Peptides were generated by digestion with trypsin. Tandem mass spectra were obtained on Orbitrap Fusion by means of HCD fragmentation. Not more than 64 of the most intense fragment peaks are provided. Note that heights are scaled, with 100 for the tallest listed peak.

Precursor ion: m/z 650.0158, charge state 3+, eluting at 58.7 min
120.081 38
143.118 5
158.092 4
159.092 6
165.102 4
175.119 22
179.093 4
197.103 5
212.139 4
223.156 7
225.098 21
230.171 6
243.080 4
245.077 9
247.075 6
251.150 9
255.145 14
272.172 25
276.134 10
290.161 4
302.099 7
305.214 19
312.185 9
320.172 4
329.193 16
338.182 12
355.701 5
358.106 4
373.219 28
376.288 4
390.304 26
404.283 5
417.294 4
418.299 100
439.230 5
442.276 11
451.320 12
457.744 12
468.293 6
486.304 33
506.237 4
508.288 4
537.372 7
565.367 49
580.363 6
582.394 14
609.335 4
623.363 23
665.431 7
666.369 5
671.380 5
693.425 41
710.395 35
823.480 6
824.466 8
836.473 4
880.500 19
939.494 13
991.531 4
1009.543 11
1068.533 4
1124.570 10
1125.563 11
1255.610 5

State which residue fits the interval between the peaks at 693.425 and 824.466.
The gap equals 131.041 and corresponds to methionine (M), which has a residue mass of 131.040.

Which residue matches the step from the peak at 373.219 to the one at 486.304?
Taking the difference yields 113.085, in agreement with leucine or isoleucine (L/I), residue mass 113.084.

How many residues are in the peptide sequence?
14 amino acid residues.

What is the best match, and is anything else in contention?
(tmtpro)-IFQMDEGLSHITPR (confidence 99%)

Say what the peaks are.
- F immonium, 120.081
- y1-NH3, 158.092
- y1, 175.119
- int(SH-CO), 197.103
- int(HI-CO), 223.156
- int(SH), 225.098
- int(DE), 245.077
- int(MD), 247.075
- int(HI), 251.150
- y2-NH3, 255.145
- y2, 272.172
- int(FQ), 276.134
- int(DEG), 302.099
- cleaved tag, 305.214
- y5++, 312.185
- int(LSH-H2O), 320.172
- int(LSH), 338.182
- y6++, 355.701
- y3, 373.219
- a1, 390.304
- b1, 418.299
- int(SHIT), 439.230
- y4-H2O, 468.293
- y4, 486.304
- a2, 537.372
- b2, 565.367
- y5, 623.363
- a3, 665.431
- b3, 693.425
- y6, 710.395
- y7, 823.480
- b4, 824.466
- y8, 880.500
- b5, 939.494
- y9-H2O, 991.531
- y9, 1009.543
- b6, 1068.533
- y10, 1124.570
- b7, 1125.563
- y11, 1255.610

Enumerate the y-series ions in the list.
y1, y2, y3, y4, y5, y6, y7, y8, y9, y10 and y11.